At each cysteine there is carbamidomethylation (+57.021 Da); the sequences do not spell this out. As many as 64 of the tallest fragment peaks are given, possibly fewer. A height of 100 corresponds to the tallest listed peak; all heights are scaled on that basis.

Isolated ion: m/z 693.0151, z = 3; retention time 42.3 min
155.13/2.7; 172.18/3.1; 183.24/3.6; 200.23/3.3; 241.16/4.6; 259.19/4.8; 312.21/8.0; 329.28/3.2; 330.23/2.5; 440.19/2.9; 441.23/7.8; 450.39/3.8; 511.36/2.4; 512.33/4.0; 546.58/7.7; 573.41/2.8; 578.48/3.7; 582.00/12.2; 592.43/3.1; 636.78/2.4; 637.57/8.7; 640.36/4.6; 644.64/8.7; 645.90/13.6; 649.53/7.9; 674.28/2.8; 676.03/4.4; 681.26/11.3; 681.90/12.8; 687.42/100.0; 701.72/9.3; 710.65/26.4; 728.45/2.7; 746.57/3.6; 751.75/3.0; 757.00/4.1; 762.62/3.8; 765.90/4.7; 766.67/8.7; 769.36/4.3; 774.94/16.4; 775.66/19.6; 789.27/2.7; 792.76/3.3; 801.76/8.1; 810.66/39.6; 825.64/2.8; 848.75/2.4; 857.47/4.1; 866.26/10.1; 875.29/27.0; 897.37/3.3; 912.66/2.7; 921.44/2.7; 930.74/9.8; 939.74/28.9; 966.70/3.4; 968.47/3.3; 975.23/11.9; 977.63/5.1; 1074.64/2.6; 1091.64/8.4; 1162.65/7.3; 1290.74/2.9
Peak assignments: [(450.39, "y3 +FRK"), (578.48, "y4 +K"), (762.62, "y6 +LA"), (977.63, "y8 +TN"), (1091.64, "y9 +N"), (546.58, "y9^2"), (1162.65, "y10 +A"), (582.00, "y10^2"), (1290.74, "y11 +Q"), (645.90, "y11^2"), (710.65, "y12^2 +E"), (774.94, "y13^2 +E"), (810.66, "y14^2 +A"), (875.29, "y15^2 +E"), (939.74, "y16^2 +E"), (975.23, "y17^2 +A"), (200.23, "b2 +QA"), (329.28, "b3 +E"), (930.74, "y16-18^2"), (312.21, "b3-17"), (440.19, "b4-18"), (441.23, "b4-17"), (640.36, "b6-18"), (769.36, "b7-18"), (897.37, "b8-18"), (968.47, "b9-18"), (172.18, "a2"), (644.64, "b17^3 or y17-18^3"), (701.72, "y12-18^2 or y12-17^2"), (801.76, "y14-18^2 or y14-17^2"), (866.26, "y15-18^2 or y15-17^2"), (687.42, "prec-18^3")]
Possible identities:
  QAEEAEEQANTNLAKFRK - 0.99
Molecular formula: C87H141N27O32 | Error: -0.1 ppm | Explained intensity: 73% | Protein match: Myosin-6 (LOC110087834, A0ABM5EJ37) | Taxon: Pogona vitticeps | Precursor neutral mass: 2076.023 Da | Stretches of unproven order: T11-N12, L13-A14, F16-K18

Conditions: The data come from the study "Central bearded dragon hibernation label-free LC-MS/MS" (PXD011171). The sample material stems from Pogona vitticeps. Digested with trypsin. Measurements were performed with Orbitrap Fusion Lumos as the instrument. The fragment scans are low resolution (about ±0.5 m/z).